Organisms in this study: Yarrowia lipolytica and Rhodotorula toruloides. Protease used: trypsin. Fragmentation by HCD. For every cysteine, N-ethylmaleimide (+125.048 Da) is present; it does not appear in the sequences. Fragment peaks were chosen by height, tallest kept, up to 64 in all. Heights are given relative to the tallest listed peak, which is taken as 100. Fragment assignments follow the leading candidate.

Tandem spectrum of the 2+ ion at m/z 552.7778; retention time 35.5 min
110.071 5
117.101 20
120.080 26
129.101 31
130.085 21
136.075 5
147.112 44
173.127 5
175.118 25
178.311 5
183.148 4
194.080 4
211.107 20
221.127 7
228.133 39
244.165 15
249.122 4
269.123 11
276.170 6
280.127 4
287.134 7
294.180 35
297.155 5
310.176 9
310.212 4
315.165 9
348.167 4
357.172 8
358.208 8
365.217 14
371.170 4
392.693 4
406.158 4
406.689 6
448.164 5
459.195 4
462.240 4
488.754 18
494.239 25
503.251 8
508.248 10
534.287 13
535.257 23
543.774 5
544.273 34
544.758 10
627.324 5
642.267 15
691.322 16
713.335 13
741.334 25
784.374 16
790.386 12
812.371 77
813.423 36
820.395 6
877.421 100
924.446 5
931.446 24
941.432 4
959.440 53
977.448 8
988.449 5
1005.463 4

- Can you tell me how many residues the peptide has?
  9 amino acid residues.

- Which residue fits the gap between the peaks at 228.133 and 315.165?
  The peaks are 87.032 apart, matching serine (S) with residue mass 87.032.

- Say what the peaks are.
  147.11 y(1) | 244.17 y(2) | 358.21 y(3) | 691.32 y(5) | 790.39 y(6) | 877.42 y(7) | 1005.46 y(8) | 503.25 y(8) 2+ | 228.13 b(2) | 315.17 b(3) | 129.10 y(1)-H2O | 130.09 y(1)-NH3 | 627.32 y(5)-CH4SO | 813.42 y(7)-CH4SO | 988.45 y(8)-NH3 | 494.24 y(8)-H2O 2+ | 211.11 b(2)-NH3 | 297.16 b(3)-H2O | 941.43 b(8)-NH3 | 543.77 precursor-H2O 2+ | 544.27 precursor-NH3 2+ | 448.16 int(M[Oxidation]WN)

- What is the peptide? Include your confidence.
  VQSVM[Oxidation]WNPK, probability 0.99
Apparently also in the isolation window: ERCQVAFK, 2+, precursor 553.28. Ions: 294.18 y(2) | 365.22 y(3) | 642.27 b(4) | 741.33 b(5) | 812.37 b(6) | 820.40 y(6) | 959.44 b(7)